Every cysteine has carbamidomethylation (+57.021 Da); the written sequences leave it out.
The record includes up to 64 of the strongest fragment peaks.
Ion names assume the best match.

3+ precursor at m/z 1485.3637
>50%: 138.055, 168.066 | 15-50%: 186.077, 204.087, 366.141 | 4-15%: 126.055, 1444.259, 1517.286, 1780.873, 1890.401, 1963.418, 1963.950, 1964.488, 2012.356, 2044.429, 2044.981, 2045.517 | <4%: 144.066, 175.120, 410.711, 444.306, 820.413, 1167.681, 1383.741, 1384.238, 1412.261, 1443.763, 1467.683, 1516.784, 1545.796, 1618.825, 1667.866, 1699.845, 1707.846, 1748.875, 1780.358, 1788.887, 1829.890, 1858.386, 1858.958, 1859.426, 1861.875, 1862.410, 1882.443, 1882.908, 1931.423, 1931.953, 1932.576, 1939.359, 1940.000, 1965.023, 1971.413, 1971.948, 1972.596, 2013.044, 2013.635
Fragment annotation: no assignments
Leading candidate: not identified

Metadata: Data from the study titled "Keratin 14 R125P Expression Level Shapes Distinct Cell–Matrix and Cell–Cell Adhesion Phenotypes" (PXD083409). Taxonomy: Homo sapiens. Experimental condition: material: integrin adhesion complexes from keratinocytes; time: 72 h culture; extract: DTBP-crosslinked integrin adhesion complex isolation, in-gel trypsin digestion. Peptides were generated by digestion with trypsin. MS/MS acquired on Q Exactive HF.